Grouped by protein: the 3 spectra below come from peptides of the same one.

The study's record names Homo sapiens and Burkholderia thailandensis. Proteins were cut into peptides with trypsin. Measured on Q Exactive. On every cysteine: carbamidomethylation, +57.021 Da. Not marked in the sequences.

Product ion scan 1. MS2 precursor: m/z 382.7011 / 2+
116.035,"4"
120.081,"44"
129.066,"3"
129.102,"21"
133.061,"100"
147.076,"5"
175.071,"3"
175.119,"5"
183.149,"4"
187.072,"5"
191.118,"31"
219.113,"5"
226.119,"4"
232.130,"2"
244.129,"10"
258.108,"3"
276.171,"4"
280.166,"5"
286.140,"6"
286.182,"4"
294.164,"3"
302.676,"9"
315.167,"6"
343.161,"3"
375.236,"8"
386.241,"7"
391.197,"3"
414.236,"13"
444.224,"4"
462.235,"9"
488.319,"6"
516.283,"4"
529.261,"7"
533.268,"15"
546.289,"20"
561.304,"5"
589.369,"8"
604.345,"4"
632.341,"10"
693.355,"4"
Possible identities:
1. AFKDAVN	fairly high
Fragment assignments: 133.061: y1; 120.081: F immonium; 191.118: a2; 546.289: y5; 533.268: b5; 414.236: int KDAV; 632.341: b6; 244.129: int KD; 462.235: b4; 529.261: y5-NH3; 286.140: y3-NH3; 315.167: int KDA; 219.113: b2; 187.072: int DA; 693.355: y6; 116.035: y1-NH3; 604.345: a6; 276.171: int FK; 444.224: b4-H2O; 391.197: int FKD; 232.130: y2

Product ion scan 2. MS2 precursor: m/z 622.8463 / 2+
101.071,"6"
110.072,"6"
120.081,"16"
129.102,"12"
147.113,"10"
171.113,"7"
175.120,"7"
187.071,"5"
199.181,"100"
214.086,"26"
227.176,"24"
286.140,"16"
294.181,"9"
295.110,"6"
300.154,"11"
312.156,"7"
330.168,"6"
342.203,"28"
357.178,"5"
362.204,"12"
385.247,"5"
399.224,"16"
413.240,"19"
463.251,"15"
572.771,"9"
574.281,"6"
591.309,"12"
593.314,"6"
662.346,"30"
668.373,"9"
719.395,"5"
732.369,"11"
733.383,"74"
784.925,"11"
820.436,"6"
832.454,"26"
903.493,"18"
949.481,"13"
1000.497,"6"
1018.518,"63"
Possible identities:
1. LIDAVAAQTGASK	high
Fragment assignments: 199.181: a2; 733.383: y8; 1018.518: y11; 662.346: y7; 342.203: b3; 832.454: y9; 227.176: b2; 413.240: b4; 903.493: y10; 399.224: int IDAV; 286.140: int DAV; 463.251: y5; 129.102: y1-H2O; 591.309: y6; 362.204: y4; 300.154: int IDA; 147.113: y1; 171.113: int AV; 101.071: Q immonium; 574.281: y6-NH3; 187.071: int DA; 385.247: a4; 357.178: int DAVA

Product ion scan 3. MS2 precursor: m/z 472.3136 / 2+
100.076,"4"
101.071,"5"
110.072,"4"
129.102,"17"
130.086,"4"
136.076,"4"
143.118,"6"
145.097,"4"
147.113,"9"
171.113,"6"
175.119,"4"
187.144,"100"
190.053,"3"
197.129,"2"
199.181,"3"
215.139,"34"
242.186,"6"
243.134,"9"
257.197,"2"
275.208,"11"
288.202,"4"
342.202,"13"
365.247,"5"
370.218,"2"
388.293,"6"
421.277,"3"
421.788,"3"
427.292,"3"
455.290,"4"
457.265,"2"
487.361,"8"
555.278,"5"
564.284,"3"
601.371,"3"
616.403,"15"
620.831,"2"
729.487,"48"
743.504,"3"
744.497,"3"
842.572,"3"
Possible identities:
1. TLLEVIKK	high
Fragment assignments: 187.144: a2; 729.487: y6; 215.139: b2; 129.102: y1-H2O; 616.403: y5; 342.202: int LEV; 275.208: y2; 147.113: y1; 243.134: int LE; 487.361: y4; 388.293: y3; 242.186: int IK; 365.247: y6 2+; 130.086: y1-NH3; 455.290: int LLEV; 421.788: y7 2+; 842.572: y7; 197.129: b2-H2O; 257.197: y2-H2O; 457.265: b4

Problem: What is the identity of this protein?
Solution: Bacterial DNA-binding family protein (C7S16_3582, A0AAW9D5C1, Burkholderia thailandensis).

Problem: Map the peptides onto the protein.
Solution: LIDAVAAQTGASK (6-18), TLLEVIKK (27-34), AFKDAVN (84-90).

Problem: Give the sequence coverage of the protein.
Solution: Coverage 30% (28/92 residues).